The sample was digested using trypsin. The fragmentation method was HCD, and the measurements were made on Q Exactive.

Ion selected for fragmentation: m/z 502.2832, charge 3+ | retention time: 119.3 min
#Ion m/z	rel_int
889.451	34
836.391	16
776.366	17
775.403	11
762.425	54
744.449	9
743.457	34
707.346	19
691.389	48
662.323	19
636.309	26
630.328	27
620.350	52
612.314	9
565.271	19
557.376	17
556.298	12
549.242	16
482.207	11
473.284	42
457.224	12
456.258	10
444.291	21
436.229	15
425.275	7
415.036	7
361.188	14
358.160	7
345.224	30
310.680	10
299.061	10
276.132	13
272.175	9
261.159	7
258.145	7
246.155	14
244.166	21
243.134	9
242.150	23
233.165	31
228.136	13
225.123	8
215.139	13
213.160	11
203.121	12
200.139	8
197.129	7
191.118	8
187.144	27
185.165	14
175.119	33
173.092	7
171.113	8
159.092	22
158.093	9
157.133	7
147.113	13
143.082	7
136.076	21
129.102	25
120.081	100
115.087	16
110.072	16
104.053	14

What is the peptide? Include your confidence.
IQLGSMIAAFQVAR
Estimated confidence: very high, 99%

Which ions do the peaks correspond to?
immonium M (104.053), AA-CO internal (115.087), immonium F (120.081), AA internal (143.082), y1-NH3 (158.093), LG internal (171.113), y1 (175.119), QV-CO internal (200.139), b2-NH3 (225.123), QV internal (228.136), b2 (242.150), y2 (246.155), LGS internal (258.145), FQ internal (276.132), y5++ (310.680), y3 (345.224), y4-NH3 (456.258), y4 (473.284), b6-H2O (612.314), y5 (620.350), b6 (630.328), y6 (691.389), y7 (762.425)

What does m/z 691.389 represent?
m/z 691.389 is identified as y6, representing the last 6 residues (AFQVAR), charge 1+.

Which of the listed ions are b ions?
b2 and b6.

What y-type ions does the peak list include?
y1, y2, y3, y4, y5, y6 and y7.

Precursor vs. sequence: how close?
The error is +3.1 ppm, given a calculated m/z of 502.2817.